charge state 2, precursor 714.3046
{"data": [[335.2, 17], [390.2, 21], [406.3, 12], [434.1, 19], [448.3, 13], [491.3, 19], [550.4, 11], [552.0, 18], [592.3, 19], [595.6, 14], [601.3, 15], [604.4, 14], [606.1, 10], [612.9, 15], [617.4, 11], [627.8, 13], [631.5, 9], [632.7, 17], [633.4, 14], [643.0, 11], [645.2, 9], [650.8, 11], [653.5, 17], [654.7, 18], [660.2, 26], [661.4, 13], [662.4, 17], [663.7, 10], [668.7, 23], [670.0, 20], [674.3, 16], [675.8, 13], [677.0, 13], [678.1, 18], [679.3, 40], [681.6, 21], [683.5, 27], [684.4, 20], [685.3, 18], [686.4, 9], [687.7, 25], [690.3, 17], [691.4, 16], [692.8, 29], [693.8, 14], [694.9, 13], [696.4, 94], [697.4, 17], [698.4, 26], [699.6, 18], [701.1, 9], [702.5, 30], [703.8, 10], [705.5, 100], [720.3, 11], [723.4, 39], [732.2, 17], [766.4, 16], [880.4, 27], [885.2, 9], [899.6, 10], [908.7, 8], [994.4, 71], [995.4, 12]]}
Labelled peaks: 390.2: y3, 491.3: y4, 592.3: y5, 679.3: y6, 766.4: y7, 880.4: y8, 994.4: y9, 604.4: y11^2, 335.2: b3, 434.1: b4, 645.2: b6-NH3, 732.2: b7-NH3, 705.5: parent-H2O^2, 995.4: y9 13C
Suggested sequence: C[+45.9877]ANVNNSSTTSQR
P(correct): 99%
Runners-up: none in contention
Modifications: methylthio (MMTS) blocking on C1; Chemical formula: C52H90N20O23S2; Calculated mass: 1426.5929 Da; Mass error: +1.2 ppm; Explained intensity: 31%; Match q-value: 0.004

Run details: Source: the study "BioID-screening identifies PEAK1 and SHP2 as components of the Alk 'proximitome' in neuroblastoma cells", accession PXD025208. Origin (species): Homo sapiens. Recorded for this sample: strain: neuroblastoma cell line expressing inducible ALK-BirA*; material: cells; extract: streptavidin pull-down of biotinylated proteins. The protease here was trypsin. Which instrument and fragmentation? Orbitrap Fusion Lumos and CID. Fragment m/z values are accurate only to about 0.5.